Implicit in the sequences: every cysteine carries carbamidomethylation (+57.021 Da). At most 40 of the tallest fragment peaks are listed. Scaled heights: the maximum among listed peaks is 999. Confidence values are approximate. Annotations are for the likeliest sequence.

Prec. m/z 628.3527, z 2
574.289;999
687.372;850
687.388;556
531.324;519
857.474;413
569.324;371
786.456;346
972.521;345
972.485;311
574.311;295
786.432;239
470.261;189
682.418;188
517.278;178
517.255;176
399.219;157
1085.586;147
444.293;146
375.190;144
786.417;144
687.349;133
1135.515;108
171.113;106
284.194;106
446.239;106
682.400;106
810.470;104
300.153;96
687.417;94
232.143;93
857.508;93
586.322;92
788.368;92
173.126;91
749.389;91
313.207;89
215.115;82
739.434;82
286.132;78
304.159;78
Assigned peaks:
304.159	y2
375.190	y3
446.239	y4
517.278	y5
574.289	y6
687.372	y7
786.456	y8
857.474	y9
972.521	y10
1085.586	y11
171.113	b2
284.194	b3
399.219	b4
470.261	b5
569.324	b6
682.418	b7
739.434	b8
810.470	b9
300.153	internal LDA
Proposed sequence: GLLDAVIGAAAER
Est. probability: 99%
Molecular formula: C54H94N16O18
Share of listed intensity explained: 58%
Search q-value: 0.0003
Order taken from the database: G1-L2, E12-R13

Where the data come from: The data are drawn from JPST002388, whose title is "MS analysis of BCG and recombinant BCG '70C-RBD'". The study checks expression of a recombinant fusion protein (MPB70 C-terminal region with the SARS-CoV-2 spike receptor-binding domain) in Mycobacterium bovis BCG. Culture filtrate and cell lysate of parental BCG and recombinant BCG 70C-RBD were separated by SDS-PAGE, and bands near 40 and 60 kDa were analysed by LC-MS/MS. Conditions of this sample: organism: Mycobacterium bovis BCG; medium: Sauton medium; extract: SDS-PAGE gel band, in-gel trypsin digest. Digestion protease: trypsin. Note that the instrument was TripleTOF 5600.